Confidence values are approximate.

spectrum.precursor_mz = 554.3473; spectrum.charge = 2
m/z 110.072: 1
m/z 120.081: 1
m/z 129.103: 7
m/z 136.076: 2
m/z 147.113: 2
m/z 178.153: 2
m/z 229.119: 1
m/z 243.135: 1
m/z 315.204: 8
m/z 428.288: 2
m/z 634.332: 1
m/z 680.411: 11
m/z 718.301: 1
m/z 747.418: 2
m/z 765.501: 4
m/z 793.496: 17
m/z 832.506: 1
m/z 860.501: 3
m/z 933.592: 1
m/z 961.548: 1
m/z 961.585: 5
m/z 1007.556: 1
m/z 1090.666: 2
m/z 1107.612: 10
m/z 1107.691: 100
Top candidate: RLLPAELPAK
Match confidence: highly likely, 90%
PTMs: none
Precursor error: -1.0 ppm
Intensity explained: 83%
Bonds covered: 3 of 9
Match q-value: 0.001
Stretches of unproven order: R1-E6, P8-A9
Assignments: precursor = 1107.691, b_7 = 793.496, b_6 = 680.411, y_3 = 315.204, y_1-H2O = 129.103, b_9 = 961.585, a_7 = 765.501, y_4 = 428.288, y_1 = 147.113, a_9 = 933.592

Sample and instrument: Sample organism: Homo sapiens. Sample details: strain: ECN90 beta-cell line; material: pancreatic beta cells; treatment: interferon-alpha; fraction: even HPLC fractions pool. No digest: the peptides were measured without adding a protease. The instrument was Q Exactive HF.